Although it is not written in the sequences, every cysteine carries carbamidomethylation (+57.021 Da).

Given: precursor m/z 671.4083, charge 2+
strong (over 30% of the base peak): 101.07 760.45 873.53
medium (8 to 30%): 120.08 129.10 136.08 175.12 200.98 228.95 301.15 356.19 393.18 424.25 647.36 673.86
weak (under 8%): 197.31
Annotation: 647.36 = y(6), 760.45 = y(7), 873.53 = y(8), 356.19 = b(3), 129.10 = y(1)-H2O, 301.15 = int. QTA, 101.07 = imm Q
Potential peptides:
1. INQILLLQTASK: 0.90
PTMs: none
Elemental formula: C60H108N16O18
Precursor mass error: -0.5 ppm
Explained intensity: 68%
Backbone bonds with an ion: 4 of 11
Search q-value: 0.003
Source protein: Uncharacterized protein (GSPATT00002086001, A0DFZ1)
Protein positions: 110-121
Organism: Paramecium tetraurelia
Neutral mass: 1340.802 Da

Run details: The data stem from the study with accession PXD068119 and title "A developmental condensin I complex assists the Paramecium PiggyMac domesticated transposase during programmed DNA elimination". Sample origin: Paramecium tetraurelia. Enzyme: trypsin. MS instrument: timsTOF Pro 2.